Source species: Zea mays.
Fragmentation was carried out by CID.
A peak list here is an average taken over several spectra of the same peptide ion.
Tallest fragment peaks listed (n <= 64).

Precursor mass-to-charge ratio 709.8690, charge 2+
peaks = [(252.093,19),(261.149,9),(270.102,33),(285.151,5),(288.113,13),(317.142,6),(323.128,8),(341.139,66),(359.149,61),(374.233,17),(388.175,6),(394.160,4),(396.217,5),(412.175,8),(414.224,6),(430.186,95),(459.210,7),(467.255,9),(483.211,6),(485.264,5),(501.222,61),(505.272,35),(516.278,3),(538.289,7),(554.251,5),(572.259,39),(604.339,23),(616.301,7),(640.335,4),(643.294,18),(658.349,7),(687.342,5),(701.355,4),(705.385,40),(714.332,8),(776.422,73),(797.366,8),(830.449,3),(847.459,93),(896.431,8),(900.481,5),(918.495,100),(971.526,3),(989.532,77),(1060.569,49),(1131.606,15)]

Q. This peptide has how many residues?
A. It contains 16 residues.

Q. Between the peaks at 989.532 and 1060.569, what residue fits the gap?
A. With a residue mass of 71.037, alanine (A) matches the gap of 71.037.

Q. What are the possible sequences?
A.
1. (ac)-ASSAAAAAATVMLGGK - high

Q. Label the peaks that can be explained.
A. {"918.50": "y10", "430.19": "b5", "847.46": "y9", "989.53": "y11", "776.42": "y8", "341.14": "b4-18", "501.22": "b6", "359.15": "b4", "1060.57": "y12", "705.39": "y7", "572.26": "b7", "505.27": "y5", "270.10": "b3-18", "604.34": "y6", "643.29": "b8", "374.23": "y4", "1131.61": "y13", "288.11": "b3", "261.15": "y3", "412.18": "b5-18", "896.43": "b11-18", "797.37": "b10-18", "714.33": "b9", "483.21": "b6-18", "317.14": "int. SSAA", "285.15": "int. AAAA", "900.48": "y10-18", "554.25": "b7-18", "971.53": "y11-18"}

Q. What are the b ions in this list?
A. b3, b4, b5, b6, b7, b8 and b9.

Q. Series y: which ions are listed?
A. y3, y4, y5, y6, y7, y8, y9, y10, y11, y12 and y13.

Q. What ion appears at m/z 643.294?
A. What appears at m/z 643.294 is b8, namely the first 8 residues (ASSAAAAA), charge 1+.